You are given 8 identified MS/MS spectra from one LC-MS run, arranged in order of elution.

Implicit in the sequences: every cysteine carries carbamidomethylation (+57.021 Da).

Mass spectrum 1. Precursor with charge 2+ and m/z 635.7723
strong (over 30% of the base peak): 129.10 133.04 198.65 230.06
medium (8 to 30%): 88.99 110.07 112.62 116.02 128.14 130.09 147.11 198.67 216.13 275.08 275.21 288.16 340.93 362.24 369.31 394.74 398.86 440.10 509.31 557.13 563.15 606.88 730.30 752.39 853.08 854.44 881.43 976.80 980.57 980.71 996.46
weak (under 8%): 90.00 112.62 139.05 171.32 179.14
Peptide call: CNDENEFSKK
ID confidence: 99%
Molecular formula: C51H79N15O21S
Residues whose order the peaks leave open: C1-N2, N5-E6
Marked peaks: y1-18 at 129.10 | a1 at 133.04 | y8 at 996.46 | y6 at 752.39 | y7 at 881.43 | y1 at 147.11 | y4 at 509.31 | y1-17 at 130.09 | y2 at 275.21 | b2 at 275.08 | y3 at 362.24

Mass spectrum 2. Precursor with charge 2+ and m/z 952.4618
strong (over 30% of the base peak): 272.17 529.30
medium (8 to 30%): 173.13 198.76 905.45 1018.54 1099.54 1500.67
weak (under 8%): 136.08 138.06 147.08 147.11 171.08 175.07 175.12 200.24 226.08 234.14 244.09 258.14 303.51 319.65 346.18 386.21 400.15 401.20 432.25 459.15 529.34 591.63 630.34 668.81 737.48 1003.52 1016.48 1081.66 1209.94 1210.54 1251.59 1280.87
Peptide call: SSSSSSSYLLSSTTPPTSK
ID confidence: 90%
Molecular formula: C79H130N20O34
Residues whose order the peaks leave open: S3-L9, S11-T13, P16-T17
Marked peaks: y5 at 529.30 | y9 at 905.45 | y10 at 1018.54 | y1 at 147.11 | b2 at 175.07 | y4 at 432.25 | b3-18 at 244.09 | y6 at 630.34 | y2 at 234.14 | imm Y at 136.08 | a2 at 147.08

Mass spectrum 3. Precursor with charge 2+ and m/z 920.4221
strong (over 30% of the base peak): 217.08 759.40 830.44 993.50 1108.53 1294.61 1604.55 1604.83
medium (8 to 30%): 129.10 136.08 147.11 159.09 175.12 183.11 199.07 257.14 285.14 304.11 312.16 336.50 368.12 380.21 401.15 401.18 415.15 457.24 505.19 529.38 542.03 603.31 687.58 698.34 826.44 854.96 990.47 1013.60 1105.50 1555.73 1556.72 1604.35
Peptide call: ISESEWDYAGVEQQAK
ID confidence: 90%
Molecular formula: C80H118N20O30
Residues whose order the peaks leave open: I1-E5, G10-V11, E12-A15
Marked peaks: y7 at 759.40 | y8 at 830.44 | y9 at 993.50 | y10 at 1108.53 | y11 at 1294.61 | int(SE) at 217.08 | y5 at 603.31 | y4-17 at 457.24 | y1 at 147.11 | b2-18 at 183.11 | int(SES) at 304.11 | b3-18 at 312.16 | y1-18 at 129.10 | imm Y at 136.08 | int(SE-18) at 199.07 | imm W at 159.09

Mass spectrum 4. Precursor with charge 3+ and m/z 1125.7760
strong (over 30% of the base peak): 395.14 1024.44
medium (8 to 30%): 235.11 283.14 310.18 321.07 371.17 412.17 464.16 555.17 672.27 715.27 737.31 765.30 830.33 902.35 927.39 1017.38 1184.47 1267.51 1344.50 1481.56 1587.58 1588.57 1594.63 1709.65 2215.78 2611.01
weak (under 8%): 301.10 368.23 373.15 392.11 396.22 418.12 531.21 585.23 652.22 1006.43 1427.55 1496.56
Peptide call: YACCPIPNAICCADDIHCCPPGTSCDYK
ID confidence: 99%
Molecular formula: C137H207N39O47S7
Residues whose order the peaks leave open: Y1-A2, P7-I10, C11-D15, G22-T23, C25-D26, Y27-K28
Marked peaks: y9 at 1024.44 | b3 at 395.14 | int(CC) at 321.07 | y22 at 2611.01 | int(PNA) at 283.14 | y8 at 927.39 | int(CPI) at 371.17 | y10 at 1184.47 | y13 at 1594.63 | y12 at 1481.56 | int(CPPG) at 412.17 | y2 at 310.18 | y11 at 1344.50 | b2 at 235.11 | b4 at 555.17 | y18 at 2215.78 | y5 at 672.27 | b6 at 765.30 | y7 at 830.33 | a6 at 737.31 | y9-18 at 1006.43 | int(IPNA) at 396.22 | y4 at 585.23 | int(CCPI) at 531.21 | int(CCP) at 418.12 | int(ACC) at 392.11 | b5 at 652.22

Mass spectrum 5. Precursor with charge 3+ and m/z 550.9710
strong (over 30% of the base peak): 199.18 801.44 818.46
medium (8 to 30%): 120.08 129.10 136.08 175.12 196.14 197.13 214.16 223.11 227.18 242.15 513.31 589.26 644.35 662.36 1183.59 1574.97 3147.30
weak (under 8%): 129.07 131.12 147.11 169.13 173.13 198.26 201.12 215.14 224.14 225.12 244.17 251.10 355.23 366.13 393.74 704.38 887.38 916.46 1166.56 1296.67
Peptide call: LIQLSYDPNYLRR
ID confidence: 90%
Molecular formula: C75H119N21O21
Residues whose order the peaks leave open: S5-D7, P8-R12
Marked peaks: y6 at 818.46 | a2 at 199.18 | y6-17 at 801.44 | y1 at 175.12 | imm Y at 136.08 | int(PNYLR) at 644.35 | int(IQ-28) at 214.16 | b2 at 227.18 | int(SY-28) at 223.11 | y9 at 1183.59 | int(IQ) at 242.15 | int(LS-28) at 173.13 | b3 at 355.23 | int(LS) at 201.12 | y9-17 at 1166.56 | y10 at 1296.67 | y5-17 at 704.38 | y7-17 at 916.46 | int(SY) at 251.10 | int(SYD) at 366.13

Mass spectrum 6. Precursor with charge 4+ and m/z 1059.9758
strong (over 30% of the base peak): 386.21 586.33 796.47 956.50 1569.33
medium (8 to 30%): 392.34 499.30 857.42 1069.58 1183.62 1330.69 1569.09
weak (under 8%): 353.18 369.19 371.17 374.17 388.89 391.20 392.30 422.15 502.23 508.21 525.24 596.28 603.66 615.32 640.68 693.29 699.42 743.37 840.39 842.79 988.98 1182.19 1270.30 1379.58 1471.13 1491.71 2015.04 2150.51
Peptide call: LMEQLQNPNAQNANTTECGNDSTNTCFNICPISLPNR
ID confidence: 90%
Molecular formula: C171H274N54O64S4
Residues whose order the peaks leave open: L1-E3, P8-C26, P35-R37
Marked peaks: y7 at 796.47 | y8 at 956.50 | y3 at 386.21 | y5 at 586.33 | y9 at 1069.58 | y4 at 499.30 | y10 at 1183.62 | b7 at 857.42 | y11 at 1330.69 | b7-17 at 840.39 | b4 at 502.23 | b5 at 615.32 | b6 at 743.37 | y6 at 699.42 | y3-17 at 369.19 | int(ICP) at 371.17 | int(PNAQNA) at 596.28 | int(PNAQN) at 525.24 | int(CFN) at 422.15 | b3 at 374.17

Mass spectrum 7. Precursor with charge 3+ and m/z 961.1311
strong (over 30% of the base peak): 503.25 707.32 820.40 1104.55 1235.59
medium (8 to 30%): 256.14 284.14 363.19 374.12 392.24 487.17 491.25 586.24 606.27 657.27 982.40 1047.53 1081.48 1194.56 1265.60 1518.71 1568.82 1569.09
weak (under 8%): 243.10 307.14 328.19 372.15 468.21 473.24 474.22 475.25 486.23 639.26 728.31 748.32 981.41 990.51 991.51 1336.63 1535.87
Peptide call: TSSNIIFSNGNLDPWMGGGILTDQSEK
ID confidence: 90%
Molecular formula: C124H193N33O44S
Residues whose order the peaks leave open: T1-I5, I6-W15, G19-I20, S25-K27
Marked peaks: y11 at 1104.55 | y12 at 1235.59 | y7 at 820.40 | y6 at 707.32 | b5 at 503.25 | int(PW) at 284.14 | int(PW-28) at 256.14 | y10 at 1047.53 | y5 at 606.27 | y4 at 491.25 | y3 at 363.19 | b4-18 at 372.15 | y4-18 at 473.24 | a5 at 475.25 | y4-17 at 474.22 | y9 at 990.51

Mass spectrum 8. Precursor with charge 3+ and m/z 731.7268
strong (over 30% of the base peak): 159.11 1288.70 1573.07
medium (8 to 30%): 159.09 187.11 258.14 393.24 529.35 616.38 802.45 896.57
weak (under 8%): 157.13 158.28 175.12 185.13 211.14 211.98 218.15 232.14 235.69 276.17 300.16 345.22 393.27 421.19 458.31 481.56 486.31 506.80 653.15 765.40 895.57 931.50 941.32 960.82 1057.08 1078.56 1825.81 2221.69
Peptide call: SVALDSGFKPLFEWSAIIGR
ID confidence: 99%
Molecular formula: C103H157N25O28
Residues whose order the peaks leave open: S1-V2, L4-K9, P10-L11
Marked peaks: y11 at 1288.70 | a2 at 159.11 | b3 at 258.14 | b2 at 187.11 | y7 at 802.45 | y6 at 616.38 | y5 at 529.35 | imm W at 159.09 | y8 at 931.50 | y9 at 1078.56 | y2 at 232.14 | y3 at 345.22 | y4 at 458.31 | int(PL) at 211.14 | int(FK) at 276.17 | y1 at 175.12 | int(AL) at 185.13 | int(FKPL) at 486.31 | int(ALD) at 300.16

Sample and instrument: Sample: Schistosoma mansoni. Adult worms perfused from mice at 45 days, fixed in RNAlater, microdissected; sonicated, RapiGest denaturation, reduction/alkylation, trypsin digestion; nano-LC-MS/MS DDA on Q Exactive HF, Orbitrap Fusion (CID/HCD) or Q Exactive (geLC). Sample conditions: material: esophageal fragment; time: adult, 45 days after mouse infection. The protease here was trypsin.